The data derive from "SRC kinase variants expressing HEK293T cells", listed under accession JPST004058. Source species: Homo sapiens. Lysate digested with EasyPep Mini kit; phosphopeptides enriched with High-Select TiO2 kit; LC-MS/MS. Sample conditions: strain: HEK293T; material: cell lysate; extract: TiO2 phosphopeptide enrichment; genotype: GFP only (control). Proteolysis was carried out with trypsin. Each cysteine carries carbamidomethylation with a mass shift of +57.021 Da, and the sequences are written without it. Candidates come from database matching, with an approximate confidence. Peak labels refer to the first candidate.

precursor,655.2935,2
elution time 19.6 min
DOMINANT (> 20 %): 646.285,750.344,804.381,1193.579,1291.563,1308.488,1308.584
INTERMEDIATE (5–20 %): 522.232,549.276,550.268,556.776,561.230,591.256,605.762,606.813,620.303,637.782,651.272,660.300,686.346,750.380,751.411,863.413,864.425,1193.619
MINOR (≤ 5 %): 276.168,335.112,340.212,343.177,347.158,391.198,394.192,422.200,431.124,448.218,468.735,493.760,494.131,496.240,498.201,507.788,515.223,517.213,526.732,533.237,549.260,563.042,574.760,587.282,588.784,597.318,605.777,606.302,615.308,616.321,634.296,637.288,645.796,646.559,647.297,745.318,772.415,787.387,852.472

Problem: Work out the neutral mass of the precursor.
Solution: 1308.572 Da, found by subtracting 1.00728 from the m/z and multiplying the difference by 2.

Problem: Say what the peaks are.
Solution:
- y2, 276.168
- y3, 391.198
- y4, 448.218
- y5, 549.260
- y6, 620.303
- y8, 804.381
- y11^2, 591.256
- p-H3PO4^2, 606.302
- p-H2O^2, 646.285

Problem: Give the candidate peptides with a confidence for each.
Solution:
1) QPLS(ph)PSATGDTR	firm, 99%

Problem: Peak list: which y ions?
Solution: y2, y3, y4, y5, y6, y8 and y11.

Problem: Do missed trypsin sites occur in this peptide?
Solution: No site was missed.